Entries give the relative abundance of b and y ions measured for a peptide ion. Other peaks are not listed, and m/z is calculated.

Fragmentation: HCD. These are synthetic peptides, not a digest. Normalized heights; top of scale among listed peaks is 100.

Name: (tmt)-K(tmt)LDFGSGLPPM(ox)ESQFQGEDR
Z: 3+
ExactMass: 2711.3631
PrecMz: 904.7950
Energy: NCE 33
mass_to_charge: [175.1190, 290.1459, 294.2177, 350.7597, 408.2732, 476.2100, 481.8074, 510.3181, 553.8342, 582.3448, 587.4281, 604.2686, 638.8869, 670.2828, 687.4133, 700.5121, 718.8091, 751.3369, 815.5391, 873.9787, 879.3955, 962.6075, 966.4276, 1019.6290, 1095.4701, 1106.6610, 1163.6825, 1242.5055, 1276.7666, 1339.5583, 1436.6111]
abundance: [16, 9, 2, 2, 42, 8, 5, 6, 14, 100, 6, 6, 97, 14, 6, 3, 82, 7, 9, 1, 3, 2, 9, 2, 6, 3, 20, 2, 34, 7, 10]
annotation: ["y1", "y2", "b1++", "b2++", "b3++", "y4", "b4++", "b5++", "b6++", "b7++", "b1", "y5", "b8++", "y11++", "b9++", "b2", "y12++", "y6", "b3", "b12++", "y7", "b4", "y8", "b5", "y9", "b6", "b7", "y10", "b8", "y11", "y12"]

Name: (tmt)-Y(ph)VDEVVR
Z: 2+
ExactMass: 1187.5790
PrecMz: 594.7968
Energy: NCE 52
mass_to_charge: [175.1190, 274.1874, 373.2558, 473.1999, 502.2984, 572.2683, 617.3253, 687.2952, 716.3937, 816.3378]
abundance: [100, 15, 16, 41, 27, 13, 5, 75, 3, 16]
annotation: ["y1", "y2", "y3", "b1", "y4", "b2", "y5", "b3", "y6", "b4"]

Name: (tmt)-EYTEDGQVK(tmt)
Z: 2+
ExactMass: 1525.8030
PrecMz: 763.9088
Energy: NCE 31
mass_to_charge: [359.2128, 376.2757, 475.3441, 522.2761, 623.3238, 660.4242, 752.3664, 775.4511, 867.3934, 904.4937, 1005.5414, 1052.4734, 1151.5417, 1168.6047]
abundance: [31, 52, 8, 18, 13, 100, 13, 20, 92, 15, 23, 22, 25, 24]
annotation: ["b1", "y1", "y2", "b2", "b3", "y4", "b4", "y5", "b5", "y6", "y7", "b7", "b8", "y8"]

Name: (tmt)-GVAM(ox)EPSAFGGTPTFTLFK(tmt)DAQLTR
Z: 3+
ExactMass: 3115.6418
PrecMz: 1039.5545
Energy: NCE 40
mass_to_charge: [175.1190, 276.1666, 287.1917, 386.2601, 389.2507, 457.2972, 517.3093, 530.8193, 588.3464, 604.3326, 660.8955, 703.3734, 711.4193, 733.3752, 784.9536, 830.4280, 884.0038, 917.4600, 934.5276, 963.0383, 988.4971, 991.5491, 1060.6312, 1065.0833, 1100.6018, 1135.5656, 1144.1178, 1192.6442, 1207.6996, 1249.6084, 1320.7837, 1421.8314, 1568.8998, 1669.9475, 1767.0002, 1982.0908]
abundance: [24, 7, 28, 45, 7, 58, 6, 3, 100, 22, 5, 16, 5, 39, 6, 1, 33, 8, 3, 3, 14, 5, 10, 4, 3, 4, 2, 9, 17, 3, 12, 12, 6, 4, 15, 2]
annotation: ["y1", "y2", "b1", "b2", "y3", "b3", "y4", "y7++", "y5", "b4", "y9++", "y6", "y10++", "b5", "y11++", "b6", "y13++", "b7", "y14++", "y15++", "b8", "y16++", "y7", "y17++", "y18++", "b9", "y19++", "y20++", "y8", "b11", "y9", "y10", "y11", "y12", "y13", "y16"]

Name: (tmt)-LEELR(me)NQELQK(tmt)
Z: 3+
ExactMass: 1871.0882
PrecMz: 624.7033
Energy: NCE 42
mass_to_charge: [343.2543, 376.2757, 442.7738, 472.2969, 499.7953, 504.3343, 563.8245, 579.8433, 601.3395, 617.4184, 628.3458, 636.3853, 684.8879, 700.9066, 714.4235, 746.4610, 748.9172, 765.4279, 874.5195, 988.5625, 1255.6843, 1496.8270]
abundance: [37, 100, 7, 44, 5, 56, 4, 2, 73, 40, 22, 28, 6, 6, 29, 19, 6, 9, 8, 12, 3, 1]
annotation: ["b1", "y1", "b5++", "b2", "b6++", "y2", "b7++", "y7++", "b3", "y3", "b8++", "y8++", "b9++", "y9++", "b4", "y4", "b10++", "y10++", "y5", "y6", "b8", "b10"]

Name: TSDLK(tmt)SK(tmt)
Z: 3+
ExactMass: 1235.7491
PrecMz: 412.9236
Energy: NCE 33
mass_to_charge: [189.0870, 304.1139, 376.2757, 410.7865, 463.3078, 467.3285, 524.8420, 568.3580]
abundance: [15, 15, 18, 63, 60, 58, 100, 45]
annotation: ["b2", "b3", "y1", "y3++", "y2", "y4++", "y5++", "y6++"]

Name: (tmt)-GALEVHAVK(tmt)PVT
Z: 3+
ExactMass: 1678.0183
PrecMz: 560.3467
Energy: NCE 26
mass_to_charge: [110.0706, 316.1867, 358.2288, 418.7450, 454.2636, 471.3128, 490.8082, 503.7978, 540.3423, 600.3555, 604.8636, 673.4446, 682.4268, 699.4238, 772.5130, 836.4828, 843.5501, 907.5199, 980.6090]
abundance: [42, 29, 3, 100, 86, 6, 32, 23, 35, 94, 3, 61, 68, 98, 59, 5, 67, 2, 6]
annotation: ["imm(H)", "y3", "b2", "b6++", "b7++", "b3", "y7++", "b8++", "y8++", "b4", "y9++", "y4", "b9++", "b5", "y5", "b6", "y6", "b7", "y7"]

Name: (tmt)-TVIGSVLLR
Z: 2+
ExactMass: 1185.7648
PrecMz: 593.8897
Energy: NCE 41
mass_to_charge: [175.1190, 288.2030, 331.2179, 401.2871, 430.2863, 500.3555, 543.3704, 587.3875, 600.3918, 644.4090, 687.4238, 757.4930, 786.4922, 856.5615, 899.5764]
abundance: [100, 9, 42, 7, 42, 5, 24, 5, 30, 23, 82, 26, 49, 26, 25]
annotation: ["y1", "y2", "b1", "y3", "b2", "y4", "b3", "y5", "b4", "y6", "b5", "y7", "b6", "y8", "b7"]

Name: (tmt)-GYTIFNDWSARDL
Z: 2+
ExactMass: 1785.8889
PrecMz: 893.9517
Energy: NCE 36
mass_to_charge: [132.1019, 247.1288, 287.1917, 403.2299, 450.2550, 474.2671, 551.3027, 561.2991, 664.3867, 747.3784, 770.8909, 811.4551, 828.4044, 862.4053, 925.4981, 976.4483, 1040.5250, 1123.5167, 1226.6044, 1236.6007, 1313.6364, 1337.6484, 1384.6735, 1500.7118]
abundance: [1, 5, 41, 7, 37, 8, 51, 10, 43, 100, 10, 18, 16, 6, 10, 6, 59, 14, 4, 6, 3, 9, 2, 4]
annotation: ["y1", "y2", "b1", "y3", "b2", "y4", "b3", "y5", "b4", "y6", "b11++", "b5", "b12++", "y7", "b6", "y8", "b7", "y9", "b8", "y10", "b9", "y11", "b10", "y12"]

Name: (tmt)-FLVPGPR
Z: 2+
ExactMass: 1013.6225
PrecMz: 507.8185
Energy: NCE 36
mass_to_charge: [175.1190, 272.1717, 329.1932, 377.2386, 426.2459, 490.3227, 525.3143, 589.3911, 638.3984, 686.4438, 743.4653]
abundance: [20, 6, 2, 33, 37, 74, 12, 100, 23, 2, 29]
annotation: ["y1", "y2", "y3", "b1", "y4", "b2", "y5", "b3", "y6", "b4", "b5"]

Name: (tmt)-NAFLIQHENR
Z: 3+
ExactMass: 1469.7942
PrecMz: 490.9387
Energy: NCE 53
mass_to_charge: [175.1190, 278.1353, 289.1619, 344.2131, 415.2502, 418.2045, 555.2634, 562.3187, 675.4027, 683.3220]
abundance: [16, 1, 15, 84, 100, 7, 4, 34, 5, 1]
annotation: ["y1", "y4++", "y2", "b1", "b2", "y3", "y4", "b3", "b4", "y5"]

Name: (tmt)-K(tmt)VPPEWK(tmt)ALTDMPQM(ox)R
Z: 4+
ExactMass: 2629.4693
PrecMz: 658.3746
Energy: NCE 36
mass_to_charge: [175.1190, 294.2177, 343.7519, 392.2783, 505.3260, 518.3322, 542.0112, 547.2657, 579.7059, 587.4281, 598.3656, 613.3884, 649.0006, 651.7307, 678.3062, 686.4965, 695.4109, 770.4480, 776.9946, 894.3808, 924.4709, 972.9973, 977.0925, 1042.6127]
abundance: [18, 56, 95, 10, 21, 15, 21, 3, 15, 31, 5, 8, 5, 100, 18, 23, 15, 5, 3, 3, 3, 8, 10, 3]
annotation: ["y1", "b1++", "b2++", "b3++", "b5++", "b7+++", "b8+++", "y4", "b9+++", "b1", "b6++", "b10+++", "y14+++", "b11+++", "y5", "b2", "b12+++", "b14+++", "b7++", "y7", "y13++", "y14++", "b11++", "b12++"]

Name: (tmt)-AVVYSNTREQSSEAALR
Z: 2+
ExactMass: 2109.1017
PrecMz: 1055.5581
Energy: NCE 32
mass_to_charge: [175.1190, 288.2030, 301.2073, 359.2401, 400.2757, 430.2773, 499.3441, 559.3198, 560.8193, 573.7968, 624.3206, 625.3406, 646.3519, 662.4075, 681.3420, 724.8580, 733.3839, 749.4395, 776.4019, 806.3897, 840.9232, 855.9239, 861.4424, 863.4824, 876.4417, 905.4581, 911.9603, 964.5301, 968.5023, 990.4850, 1120.6312, 1247.6339, 1249.6738, 1361.6768, 1377.7324, 1448.7089, 1464.7644, 1551.7965, 1611.7721, 1680.8390, 1822.9133, 1935.9973]
abundance: [100, 9, 71, 8, 87, 75, 68, 6, 2, 3, 5, 2, 9, 34, 6, 7, 12, 17, 4, 10, 27, 7, 31, 14, 31, 8, 45, 10, 37, 23, 8, 4, 11, 3, 5, 5, 3, 8, 3, 17, 8, 24]
annotation: ["y1", "y2", "b1", "y3", "b2", "y4", "b3", "y5", "b8++", "y10++", "y11++", "b9++", "y6", "b4", "y12++", "y13++", "y7", "b5", "b12++", "y14++", "b13++", "y15++", "y8", "b6", "b14++", "y16++", "b15++", "b7", "b16++", "y9", "b8", "y11", "b9", "y12", "b10", "y13", "b11", "b12", "y14", "b13", "b15", "b16"]

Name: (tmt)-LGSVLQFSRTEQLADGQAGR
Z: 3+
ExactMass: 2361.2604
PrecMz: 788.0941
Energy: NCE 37
mass_to_charge: [175.1190, 343.2543, 487.3078, 488.2576, 586.3762, 603.2845, 609.3638, 674.3217, 699.4603, 724.4089, 788.4382, 827.5188, 844.9803, 880.4988, 915.4643, 938.0123, 966.5231, 1010.5140, 1030.5524, 1044.5068, 1094.5817, 1145.5546]
abundance: [3, 3, 2, 20, 5, 1, 1, 3, 4, 3, 100, 3, 2, 2, 2, 9, 1, 3, 1, 1, 1, 1]
annotation: ["y1", "b1", "b3", "y5", "b4", "y6", "b9++", "y7", "b5", "b11++", "b12++", "b6", "b13++", "b14++", "y9", "b15++", "b16++", "y19++", "b17++", "y10", "b19++", "y11"]